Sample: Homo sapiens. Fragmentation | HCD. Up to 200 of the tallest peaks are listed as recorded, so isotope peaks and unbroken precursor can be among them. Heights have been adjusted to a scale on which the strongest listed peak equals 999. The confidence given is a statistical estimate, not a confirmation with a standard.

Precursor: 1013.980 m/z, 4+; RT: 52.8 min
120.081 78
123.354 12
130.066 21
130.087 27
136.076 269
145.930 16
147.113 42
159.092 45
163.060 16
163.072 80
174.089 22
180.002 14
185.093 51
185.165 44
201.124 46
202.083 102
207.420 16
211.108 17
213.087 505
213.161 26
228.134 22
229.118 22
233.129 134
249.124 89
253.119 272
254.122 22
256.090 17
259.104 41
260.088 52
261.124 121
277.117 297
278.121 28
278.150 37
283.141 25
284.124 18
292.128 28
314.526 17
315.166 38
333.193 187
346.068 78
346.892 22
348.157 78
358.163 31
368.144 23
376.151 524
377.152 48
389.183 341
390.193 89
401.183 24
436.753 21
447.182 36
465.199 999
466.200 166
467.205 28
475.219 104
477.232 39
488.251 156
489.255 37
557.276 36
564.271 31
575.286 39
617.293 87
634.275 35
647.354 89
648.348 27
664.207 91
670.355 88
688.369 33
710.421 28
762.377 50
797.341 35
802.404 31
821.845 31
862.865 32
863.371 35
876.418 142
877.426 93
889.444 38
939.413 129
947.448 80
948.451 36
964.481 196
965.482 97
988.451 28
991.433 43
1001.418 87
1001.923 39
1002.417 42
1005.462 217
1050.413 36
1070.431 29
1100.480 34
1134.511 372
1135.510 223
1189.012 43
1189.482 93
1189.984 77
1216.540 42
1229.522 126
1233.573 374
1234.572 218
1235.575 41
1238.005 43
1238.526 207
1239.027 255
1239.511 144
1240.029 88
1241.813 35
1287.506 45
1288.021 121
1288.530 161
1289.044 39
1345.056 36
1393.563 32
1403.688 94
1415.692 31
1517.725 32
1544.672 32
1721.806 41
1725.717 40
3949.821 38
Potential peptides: {"KNIENVTFHHEGFFWRC[+57.0215]WFNGIVEENDSNIWK": "90%"}
Modifications: carbamidomethylation on C17 | Molecular formula: C187H258N50O51S | Calculated mass: 4051.8853 Da | Matched intensity: 23% | Bonds covered: 10 of 31 | From protein: Transmembrane protein 182 (TMEM182, Q6ZP80) | Order taken from the database: K1-F19, G21-I22, S28-I30
Peak labels: 120.081 -> imm. F, 130.087 -> y1-NH3, 147.113 -> y1, 159.092 -> imm. W, 315.166 -> int(NVT), 333.193 -> y2, 358.163 -> int(VEE), 617.293 -> y10^2, 647.354 -> y5, 762.377 -> y6, 876.418 -> y7, 877.426 -> y7 13C, 988.451 -> y8-NH3, 1005.462 -> y8, 1134.511 -> y9, 1135.510 -> y9 13C, 1216.540 -> y10-NH3, 1233.573 -> y10, 1234.572 -> y10 13C, 1235.575 -> y10 13C2, 1403.688 -> y12, 1517.725 -> y13